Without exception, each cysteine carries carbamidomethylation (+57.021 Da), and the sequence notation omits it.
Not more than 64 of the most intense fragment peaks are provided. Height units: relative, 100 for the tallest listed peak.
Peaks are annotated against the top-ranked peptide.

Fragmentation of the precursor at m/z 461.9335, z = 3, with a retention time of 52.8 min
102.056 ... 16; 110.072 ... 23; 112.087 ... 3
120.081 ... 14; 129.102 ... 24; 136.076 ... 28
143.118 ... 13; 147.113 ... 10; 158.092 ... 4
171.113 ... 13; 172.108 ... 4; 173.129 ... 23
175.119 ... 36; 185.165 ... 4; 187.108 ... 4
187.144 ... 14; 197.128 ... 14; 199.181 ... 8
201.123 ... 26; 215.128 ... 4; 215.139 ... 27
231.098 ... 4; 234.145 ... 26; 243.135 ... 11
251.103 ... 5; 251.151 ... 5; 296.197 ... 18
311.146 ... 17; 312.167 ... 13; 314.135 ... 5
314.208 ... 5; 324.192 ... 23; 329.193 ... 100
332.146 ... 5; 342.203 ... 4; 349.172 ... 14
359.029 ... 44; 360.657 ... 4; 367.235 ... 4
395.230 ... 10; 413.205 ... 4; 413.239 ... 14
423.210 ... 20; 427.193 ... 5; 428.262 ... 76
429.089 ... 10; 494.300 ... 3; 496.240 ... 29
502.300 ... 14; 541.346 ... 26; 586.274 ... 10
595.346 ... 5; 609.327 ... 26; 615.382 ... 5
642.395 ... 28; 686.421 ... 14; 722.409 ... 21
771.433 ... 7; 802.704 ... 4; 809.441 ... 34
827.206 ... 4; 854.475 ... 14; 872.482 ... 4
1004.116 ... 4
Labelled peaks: 329.193 y3+, 428.262 y4+, 175.119 y1+, 642.395 y6+, 215.139 a2+, 541.346 y5+, 324.192 b3-H2O+, 102.056 a1+, 413.239 b4+, 854.475 y8-H2O+, 197.128 internal VP, 312.167 y3-NH3+, 143.118 internal VA-CO, 171.113 internal VA, 243.135 b2+, 395.230 b4-H2O+, 771.433 y7+, 595.346 b6-H2O+, 332.146 internal TET, 314.135 internal TET-H2O, 314.208 a3+, 231.098 internal TE, 367.235 internal IVPG, 872.482 y8+, 342.203 b3+, 158.092 y1-NH3+, 494.300 b5-H2O+, 112.087 R-NH3 immonium
First choice: ELVAVTETIVPGR (confidence 99%)
Chemical formula: C61H106N16O20
Calculated monoisotopic mass: 1382.7769 Da
Error: +1.3 ppm
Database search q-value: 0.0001
Protein match: Spectrin alpha chain (A0A5K4F8H0)
Species: Schistosoma mansoni
Precursor neutral mass: 1382.779 Da
Stretches of unproven order: E1-L2, P11-G12
Likely co-fragmented peptide: LSLIFDSK, charge 2, m/z 461.77; its peaks: 147.113 y1+, 201.123 b2+, 234.145 y2+, 349.172 y3+, 496.240 y4+, 609.327 y5+, 722.409 y6+, 809.441 y7+

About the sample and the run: Species sampled: Schistosoma mansoni. Experimental condition: material: esophageal fragment; time: adult, 45 days after mouse infection. The digesting enzyme was trypsin.